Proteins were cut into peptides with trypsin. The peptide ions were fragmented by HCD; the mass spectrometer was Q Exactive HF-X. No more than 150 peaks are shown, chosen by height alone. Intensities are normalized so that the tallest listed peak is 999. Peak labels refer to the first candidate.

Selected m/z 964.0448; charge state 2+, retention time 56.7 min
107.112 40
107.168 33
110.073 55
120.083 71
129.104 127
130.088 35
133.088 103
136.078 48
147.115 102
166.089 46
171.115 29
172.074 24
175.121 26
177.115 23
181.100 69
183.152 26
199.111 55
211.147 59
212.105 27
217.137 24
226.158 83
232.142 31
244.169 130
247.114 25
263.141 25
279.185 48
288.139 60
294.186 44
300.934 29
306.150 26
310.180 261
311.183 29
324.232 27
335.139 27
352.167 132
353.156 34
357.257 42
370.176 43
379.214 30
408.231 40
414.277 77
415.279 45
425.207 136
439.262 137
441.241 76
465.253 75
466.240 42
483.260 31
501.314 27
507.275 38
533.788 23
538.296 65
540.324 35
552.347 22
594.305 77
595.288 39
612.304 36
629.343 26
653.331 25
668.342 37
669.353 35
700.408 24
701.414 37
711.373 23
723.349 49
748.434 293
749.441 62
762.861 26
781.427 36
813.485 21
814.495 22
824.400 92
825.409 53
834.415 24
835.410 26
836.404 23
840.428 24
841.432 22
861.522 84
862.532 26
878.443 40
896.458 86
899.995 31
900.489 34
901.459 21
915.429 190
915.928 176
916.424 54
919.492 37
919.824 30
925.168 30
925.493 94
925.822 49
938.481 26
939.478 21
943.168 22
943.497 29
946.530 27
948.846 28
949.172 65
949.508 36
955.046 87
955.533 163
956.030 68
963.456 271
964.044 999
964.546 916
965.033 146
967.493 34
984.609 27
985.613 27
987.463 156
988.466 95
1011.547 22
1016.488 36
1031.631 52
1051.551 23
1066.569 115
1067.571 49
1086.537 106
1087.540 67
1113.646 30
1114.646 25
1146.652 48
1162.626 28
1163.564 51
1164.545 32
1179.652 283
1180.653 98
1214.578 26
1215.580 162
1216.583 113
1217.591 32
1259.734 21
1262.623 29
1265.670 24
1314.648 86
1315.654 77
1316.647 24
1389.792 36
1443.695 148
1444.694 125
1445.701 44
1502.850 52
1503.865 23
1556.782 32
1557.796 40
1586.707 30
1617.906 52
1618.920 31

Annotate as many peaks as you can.
  129.104 y1-H2O+
  130.088 y1-NH3+
  136.078 Imm-Y
  147.115 y1+
  226.158 b2+
  279.185 b3-H2O+
  310.180 y2+
  311.183 y2+ M+1
  324.232 internal LPL
  408.231 b4-NH3+
  425.207 y3+
  439.262 internal PLID
  533.788 b10++
  538.296 y4+
  653.331 internal PAQNEI
  668.342 b6+
  748.434 y6+
  749.441 y6+ M+1
  781.427 b7+
  861.522 y7+
  862.532 y7+ M+1
  878.443 b8-H2O+
  896.458 b8+
  899.995 y16++
  900.489 y16++ M+1
  955.046 p-H2O++
  955.533 p-NH3++
  956.030 p-NH3++ M+1
  964.044 p++
  964.546 p++ M+1
  967.493 b9+
  1031.631 y9+
  1066.569 b10+
  1067.571 b10+ M+1
  1146.652 y10+
  1162.626 b11-NH3+
  1179.652 b11+
  1180.653 b11+ M+1
  1259.734 y11+
  1389.792 b13+
  1617.906 b15+
  1618.920 b15+ M+1

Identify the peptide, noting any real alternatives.
KPAQNEIDAVLPLIDYK (99%)

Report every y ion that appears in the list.
y1, y2, y3, y4, y6, y7, y9, y10, y11 and y16.